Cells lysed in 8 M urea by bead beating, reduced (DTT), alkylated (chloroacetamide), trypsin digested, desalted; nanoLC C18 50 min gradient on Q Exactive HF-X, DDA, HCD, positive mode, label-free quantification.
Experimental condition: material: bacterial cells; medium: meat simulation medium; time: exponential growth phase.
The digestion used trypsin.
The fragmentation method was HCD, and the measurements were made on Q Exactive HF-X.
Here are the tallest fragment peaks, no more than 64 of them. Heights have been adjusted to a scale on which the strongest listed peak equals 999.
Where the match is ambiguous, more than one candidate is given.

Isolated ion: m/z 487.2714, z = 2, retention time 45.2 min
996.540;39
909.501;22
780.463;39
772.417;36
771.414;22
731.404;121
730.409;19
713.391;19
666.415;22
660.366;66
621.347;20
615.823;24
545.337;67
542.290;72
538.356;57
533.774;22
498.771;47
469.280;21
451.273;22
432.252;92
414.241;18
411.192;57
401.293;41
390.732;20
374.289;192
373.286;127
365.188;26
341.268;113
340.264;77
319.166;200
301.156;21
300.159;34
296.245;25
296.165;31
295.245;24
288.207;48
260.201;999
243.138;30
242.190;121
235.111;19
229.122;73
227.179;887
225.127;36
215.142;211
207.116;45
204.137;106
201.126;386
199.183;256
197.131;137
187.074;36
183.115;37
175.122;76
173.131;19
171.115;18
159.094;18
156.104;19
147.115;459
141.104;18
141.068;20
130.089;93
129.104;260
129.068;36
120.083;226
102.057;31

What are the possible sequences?
1. EIADLLN(deam)GK, 99%

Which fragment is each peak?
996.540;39 [?]
909.501;22 [?]
780.463;39 [?]
772.417;36 [?]
771.414;22 [?]
731.404;121 [y7]
730.409;19 [?]
713.391;19 [y7-H2O]
666.415;22 [?]
660.366;66 [y6]
621.347;20 [?]
615.823;24 [?]
545.337;67 [y5]
542.290;72 [b5]
538.356;57 [?]
533.774;22 [?]
498.771;47 [?]
469.280;21 [?]
451.273;22 [?]
432.252;92 [y4]
414.241;18 [y4-H2O]
411.192;57 [b4-H2O]
401.293;41 [?]
390.732;20 [?]
374.289;192 [?]
373.286;127 [?]
365.188;26 [?]
341.268;113 [?]
340.264;77 [?]
319.166;200 [y3]
301.156;21 [y3-H2O]
300.159;34 [int IAD]
296.245;25 [?]
296.165;31 [b3-H2O]
295.245;24 [?]
288.207;48 [?]
260.201;999 [?]
243.138;30 [b2]
242.190;121 [?]
235.111;19 [?]
229.122;73 [?]
227.179;887 [?]
225.127;36 [b2-H2O]
215.142;211 [a2]
207.116;45 [?]
204.137;106 [y2]
201.126;386 [?]
199.183;256 [?]
197.131;137 [?]
187.074;36 [?]
183.115;37 [?]
175.122;76 [?]
173.131;19 [?]
171.115;18 [?]
159.094;18 [?]
156.104;19 [?]
147.115;459 [y1]
141.104;18 [?]
141.068;20 [?]
130.089;93 [y1-NH3]
129.104;260 [y1-H2O]
129.068;36 [?]
120.083;226 [?]
102.057;31 [a1]

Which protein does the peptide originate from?
Glycoside hydrolase family 1 protein (CNY62_08035, A0A1D2KCZ2, Brochothrix thermosphacta), residues 238 to 246 (other genes whose proteins hold it: 1).

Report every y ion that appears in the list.
y1, y2, y3, y4, y5, y6 and y7.

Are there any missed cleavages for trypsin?
There are none.

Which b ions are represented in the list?
b2 and b5.